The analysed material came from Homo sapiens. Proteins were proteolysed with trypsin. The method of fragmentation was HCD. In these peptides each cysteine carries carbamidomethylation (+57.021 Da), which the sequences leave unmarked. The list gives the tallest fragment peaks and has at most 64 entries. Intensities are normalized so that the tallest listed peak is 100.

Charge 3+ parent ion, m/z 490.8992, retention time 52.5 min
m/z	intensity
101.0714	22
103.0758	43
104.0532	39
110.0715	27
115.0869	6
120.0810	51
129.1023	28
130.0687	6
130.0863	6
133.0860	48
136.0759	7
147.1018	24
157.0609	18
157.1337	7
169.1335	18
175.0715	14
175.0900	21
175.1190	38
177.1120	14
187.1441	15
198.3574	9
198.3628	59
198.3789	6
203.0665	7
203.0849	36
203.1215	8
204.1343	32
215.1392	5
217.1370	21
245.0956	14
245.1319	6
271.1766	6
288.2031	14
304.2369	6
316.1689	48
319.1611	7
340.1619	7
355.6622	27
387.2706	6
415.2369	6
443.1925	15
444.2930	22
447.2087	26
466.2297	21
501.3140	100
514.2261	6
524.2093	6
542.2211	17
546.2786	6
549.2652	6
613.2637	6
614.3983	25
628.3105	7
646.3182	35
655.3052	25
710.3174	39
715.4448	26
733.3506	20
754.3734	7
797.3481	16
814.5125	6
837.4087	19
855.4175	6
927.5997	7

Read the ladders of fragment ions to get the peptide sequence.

A precursor at m/z 490.8992 with charge 3+ means a neutral mass of 1469.676 Da.

y series read C-terminus first; origin at water plus a proton (19.018):
y2 204.1343: +185.1165 = possibly G + K
y3 319.1611: +115.0268 = D
y4 466.2297: +147.0686 = F
y5 613.2637: +147.0340 = M(+15.99)
y6 710.3174: +97.0537 = P
y7 797.3481: +87.0307 = S
From the last y ion to the whole peptide (MH+): 673.33 = a stretch that the mass alone does not identify

From a start of one proton (1.007), the b ions read from the N-terminal end:
b2 203.0849: +202.0776 = possibly A + M, or D + S, or T + T
b3 316.1689: +113.0840 = L/I
b4 447.2087: +131.0398 = M
b5 546.2786: +99.0699 = V

Across the two ladders, b 546.2786 to the complement of y 797.3481: 128.06 = Q

These steps get as far as [202.0776]LMVQSPM[Oxidation]FD[185.1165], leaving the gaps open. L = Leu or Ile.

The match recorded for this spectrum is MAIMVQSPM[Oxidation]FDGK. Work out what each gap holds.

Gap 202.0776 -> MA (202.078)
Gap 185.1165 -> GK (185.116)
The peptide's calculated mass is 1469.672 Da.

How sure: 0.99
Assignments:
204.1343 → y2
319.1611 → y3
466.2297 → y4
613.2637 → y5
710.3174 → y6
355.6622 → y6++
797.3481 → y7
203.0849 → b2
316.1689 → b3
447.2087 → b4
546.2786 → b5
129.1023 → y1-H2O
130.0863 → y1-NH3
549.2652 → y5-CH4SO
646.3182 → y6-CH4SO
733.3506 → y7-CH4SO
175.0900 → a2
415.2369 → internal-AIMV
101.0714 → Imm-Q
104.0532 → Imm-M
120.0810 → Imm-F